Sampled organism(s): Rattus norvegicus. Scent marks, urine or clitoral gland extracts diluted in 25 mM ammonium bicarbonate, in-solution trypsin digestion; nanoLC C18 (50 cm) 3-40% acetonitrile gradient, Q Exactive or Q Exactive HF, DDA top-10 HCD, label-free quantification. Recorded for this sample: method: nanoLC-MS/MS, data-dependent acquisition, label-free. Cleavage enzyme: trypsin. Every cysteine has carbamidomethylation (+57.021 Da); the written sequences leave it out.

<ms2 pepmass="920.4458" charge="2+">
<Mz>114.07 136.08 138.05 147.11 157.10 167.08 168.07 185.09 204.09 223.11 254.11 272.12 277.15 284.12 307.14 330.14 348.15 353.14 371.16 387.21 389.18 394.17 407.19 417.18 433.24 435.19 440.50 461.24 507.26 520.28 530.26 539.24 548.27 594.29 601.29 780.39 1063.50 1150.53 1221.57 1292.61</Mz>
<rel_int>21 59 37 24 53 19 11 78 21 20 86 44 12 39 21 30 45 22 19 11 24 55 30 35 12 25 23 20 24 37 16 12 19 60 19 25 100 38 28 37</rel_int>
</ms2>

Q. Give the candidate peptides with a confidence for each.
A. SPSYLAASPGESVSISCK
Confidence: high
Other candidates: none found

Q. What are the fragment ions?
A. 136.08 = Imm-Y | 147.11 = y1 | 157.10 = a2 | 167.08 = b2-H2O | 185.09 = b2 | 254.11 = b3-H2O | 272.12 = b3 | 277.15 = int(YL) | 284.12 = int(PGE) | 307.14 = y2 | 330.14 = int(PSY-H2O) | 348.15 = int(PSY) | 371.16 = int(SPGE) | 394.17 = y3 | 407.19 = a4 | 417.18 = b4-H2O | 435.19 = b4 | 461.24 = int(PSYL) | 507.26 = y4 | 520.28 = a5 | 530.26 = b5-H2O | 548.27 = b5 | 594.29 = y5 | 601.29 = b6-H2O | 780.39 = y7 | 1063.50 = y10 | 1150.53 = y11 | 1221.57 = y12 | 1292.61 = y13

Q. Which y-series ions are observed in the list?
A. y1, y2, y3, y4, y5, y7, y10, y11, y12 and y13.

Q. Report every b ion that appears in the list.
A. b2, b3, b4 and b5.